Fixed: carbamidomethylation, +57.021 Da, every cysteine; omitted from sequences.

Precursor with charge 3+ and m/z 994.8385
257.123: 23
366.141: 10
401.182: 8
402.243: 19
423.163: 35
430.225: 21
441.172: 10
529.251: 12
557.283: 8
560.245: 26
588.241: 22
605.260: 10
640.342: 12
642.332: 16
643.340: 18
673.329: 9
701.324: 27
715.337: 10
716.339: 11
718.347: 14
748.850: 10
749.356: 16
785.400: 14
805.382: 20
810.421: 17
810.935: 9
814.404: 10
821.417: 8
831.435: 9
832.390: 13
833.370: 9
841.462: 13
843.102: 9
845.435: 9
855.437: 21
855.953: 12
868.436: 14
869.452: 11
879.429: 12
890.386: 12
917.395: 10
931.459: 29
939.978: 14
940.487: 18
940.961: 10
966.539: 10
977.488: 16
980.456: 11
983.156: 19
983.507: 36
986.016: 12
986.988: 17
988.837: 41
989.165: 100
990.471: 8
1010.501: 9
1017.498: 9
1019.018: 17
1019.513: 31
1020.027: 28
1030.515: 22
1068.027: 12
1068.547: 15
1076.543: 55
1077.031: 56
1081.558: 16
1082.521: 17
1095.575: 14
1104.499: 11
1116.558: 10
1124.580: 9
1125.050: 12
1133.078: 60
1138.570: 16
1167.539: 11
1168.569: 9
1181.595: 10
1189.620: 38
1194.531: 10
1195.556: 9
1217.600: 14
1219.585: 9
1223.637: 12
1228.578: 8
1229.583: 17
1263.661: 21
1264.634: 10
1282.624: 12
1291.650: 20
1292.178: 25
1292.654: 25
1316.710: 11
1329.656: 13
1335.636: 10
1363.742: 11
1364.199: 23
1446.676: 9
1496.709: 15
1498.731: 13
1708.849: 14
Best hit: QGAGSGFIIDASGIVLTNNHVVEDADQVR
Confidence: 99%
Formula: C127H204N38O45; Mass error: +3.1 ppm; Explained intensity: 44%; Bonds covered: 14 of 28; Protein: Protease DO family protein (MXAN_0934, Q1DDS8); Protein positions: 127-155; Organism: Myxococcus xanthus; Observed mass: 2981.494 Da; Order taken from the database: Q1-A3, G4-S5, G6-F7, G13-I14, V15-L16, T17-H20, E23-D26, Q27-R29
Assignments: 257.123: b3 | 401.182: b5 | 402.243: y3 | 441.172: b6-NH3 | 588.241: b7-NH3 | 605.260: b7 | 701.324: b8-NH3 | 718.347: b8 | 748.850: y13++ | 749.356: y13++ isotope | 814.404: b9-NH3 | 831.435: b9 | 832.390: y7 | 931.459: y8 | 939.978: y17++ | 940.487: y17++ isotope | 983.507: y18++ | 988.837: parent-H2O+++ | 989.165: parent-NH3+++ | 1010.501: y19-NH3++ | 1017.498: b11 | 1019.018: y19++ | 1019.513: y19++ isotope | 1030.515: y9 | 1068.027: y20-NH3++ | 1076.543: y20++ | 1124.580: y21-NH3++ | 1133.078: y21++ | 1189.620: y22++ | 1282.624: b26-NH3++ | 1291.650: y24++ | 1496.709: y13 | 1708.849: y15

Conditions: The origin of the sample is Myxococcus xanthus DK 1622. Sample conditions: strain: DK1622 background; material: cells. The proteins underwent trypsin digestion. Setup: Orbitrap Exploris 480, HCD.